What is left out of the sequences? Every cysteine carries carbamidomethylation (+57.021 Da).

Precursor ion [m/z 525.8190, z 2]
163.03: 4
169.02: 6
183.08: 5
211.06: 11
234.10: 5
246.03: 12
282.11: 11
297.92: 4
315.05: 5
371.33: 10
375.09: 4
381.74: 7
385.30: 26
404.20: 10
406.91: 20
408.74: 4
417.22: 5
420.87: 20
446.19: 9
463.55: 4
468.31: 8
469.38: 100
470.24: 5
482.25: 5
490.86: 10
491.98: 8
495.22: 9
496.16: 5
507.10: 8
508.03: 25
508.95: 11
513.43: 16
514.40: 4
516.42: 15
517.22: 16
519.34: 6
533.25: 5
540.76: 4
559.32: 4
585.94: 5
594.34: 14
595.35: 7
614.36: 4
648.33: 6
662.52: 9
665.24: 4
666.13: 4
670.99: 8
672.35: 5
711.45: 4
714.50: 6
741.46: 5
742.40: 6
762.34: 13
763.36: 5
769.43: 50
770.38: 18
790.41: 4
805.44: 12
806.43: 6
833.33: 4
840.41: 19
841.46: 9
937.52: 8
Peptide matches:
  IPAPLLAEAR (confidence 99%)
Theoretical neutral mass: 1049.6233 Da
Share of listed intensity explained: 48%
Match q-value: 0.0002
From protein: Peptidase S59 domain-containing protein (CHLRE_02g086887v5, A0A2K3E0Z7)
Residues: 2092-2101
Organism: Chlamydomonas reinhardtii
Stretches of unproven order: A9-R10
Explained peaks:
469.38  y9++
769.43  y7
385.30  y7++
420.87  y8++
840.41  y8
770.38  y7 isotope
805.44  b8
246.03  y2
282.11  b3
211.06  b2
841.46  y8 isotope
446.19  y4
937.52  y9
806.43  b8 isotope
672.35  y6
183.08  a2
375.09  y3
559.32  y5

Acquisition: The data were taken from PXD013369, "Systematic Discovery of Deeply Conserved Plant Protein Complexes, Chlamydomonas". Sample species: Chlamydomonas reinhardtii. Proteins were subjected to digestion with trypsin. Fragment m/z values are accurate only to about 0.5.